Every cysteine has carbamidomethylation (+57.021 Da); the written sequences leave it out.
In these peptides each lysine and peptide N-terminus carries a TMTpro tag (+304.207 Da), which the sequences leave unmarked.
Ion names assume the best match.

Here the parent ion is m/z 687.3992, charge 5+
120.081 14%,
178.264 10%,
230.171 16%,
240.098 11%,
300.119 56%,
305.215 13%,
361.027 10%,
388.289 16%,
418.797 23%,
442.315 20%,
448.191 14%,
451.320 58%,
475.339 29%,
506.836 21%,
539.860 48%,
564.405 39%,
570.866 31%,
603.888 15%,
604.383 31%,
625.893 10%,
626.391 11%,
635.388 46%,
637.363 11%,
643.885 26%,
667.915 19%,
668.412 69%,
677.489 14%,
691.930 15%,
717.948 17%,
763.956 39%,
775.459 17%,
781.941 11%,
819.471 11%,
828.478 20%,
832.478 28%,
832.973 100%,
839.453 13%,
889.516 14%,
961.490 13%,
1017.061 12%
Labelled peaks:
y1 +K	451.320
y2++ +K	442.315
y3++ +E	506.836
y4++ +Q	570.866
y5++ +E	635.388
y6++ +L	691.930
y8++ +GS	763.956
y9++ +E	828.478
b2++ +VK	418.797
b3++ +L	475.339
b4++ +E	539.860
b5++ +Q(deam)	604.383
b6++ +Q	668.412
b7++ +V	717.948
b8++ +D	775.459
b9++ +D	832.973
b10++ +L	889.516
y9-H2O++	819.471
b13-H2O++	1017.061
intact tag	305.215
Proposed peptide: VKLEQ(deam)QVDDLEGSLEQEKK
Confidence in the match: weak, 50%
Runners-up: VKLEQQ(deam)VDDLEGSLEQEKK - weak, 45%
The fragments leave the site open.
Measured neutral mass: 3431.960 Da

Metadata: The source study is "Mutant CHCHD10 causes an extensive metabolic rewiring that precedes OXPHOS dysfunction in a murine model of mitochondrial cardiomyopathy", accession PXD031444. Biological source: Mus musculus. Conditions of this sample: material: heart. Cleaved with trypsin. Acquired on Orbitrap Fusion Lumos with HCD.